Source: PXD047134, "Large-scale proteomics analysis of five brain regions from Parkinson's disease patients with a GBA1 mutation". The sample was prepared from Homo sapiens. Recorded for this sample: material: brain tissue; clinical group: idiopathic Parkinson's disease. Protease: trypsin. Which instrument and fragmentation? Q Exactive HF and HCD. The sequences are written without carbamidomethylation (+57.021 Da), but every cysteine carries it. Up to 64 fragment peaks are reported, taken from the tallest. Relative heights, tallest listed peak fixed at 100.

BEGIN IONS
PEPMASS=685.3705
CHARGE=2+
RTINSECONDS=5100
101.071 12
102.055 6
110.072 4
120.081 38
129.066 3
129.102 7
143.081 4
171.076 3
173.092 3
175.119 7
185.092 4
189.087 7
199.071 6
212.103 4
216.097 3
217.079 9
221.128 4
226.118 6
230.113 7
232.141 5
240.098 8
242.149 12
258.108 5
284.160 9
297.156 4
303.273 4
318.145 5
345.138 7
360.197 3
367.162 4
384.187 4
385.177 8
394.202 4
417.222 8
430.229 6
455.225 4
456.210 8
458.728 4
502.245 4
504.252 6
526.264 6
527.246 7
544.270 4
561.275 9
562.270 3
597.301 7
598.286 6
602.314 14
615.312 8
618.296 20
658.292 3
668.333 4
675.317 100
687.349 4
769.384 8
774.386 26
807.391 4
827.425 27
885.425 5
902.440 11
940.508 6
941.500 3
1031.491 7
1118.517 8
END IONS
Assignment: STLQLPQPEGATK (90%)
Mods: none
Molecular formula: C59H100N16O21
Monoisotopic mass: 1368.7249 Da
Mass error: +1.1 ppm
Intensity explained: 18%
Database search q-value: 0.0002
Protein: Regulating synaptic membrane exocytosis protein 3 (RIMS3, Q9UJD0)
Protein's organism: Homo sapiens
Order not fixed by the main ion series: S1-T2, L3-Q4, P6-Q7, P8-K13
Fragment ions:
y8+	827.425
y6+	602.314
Q immonium	101.071
b3-H2O+	284.160
y1-H2O+	129.102
b2+	189.087
y9+	940.508
E immonium	102.055
b4+	430.229
b2-H2O+	171.076
Likely co-fragmented peptide: QTTAAAAATFSEQVGGGSGGAGR (3+), giving y1+ 175.119, b2+ 230.113, y2+ 232.141, y4+ 360.197, y5+ 417.222, y6+ 504.252, b6+ 544.270, y7+ 561.275, b7+ 615.312, y8+ 618.296, y9+ 675.317, y10+ 774.386, y11+ 902.440, y12+ 1031.491, y13+ 1118.517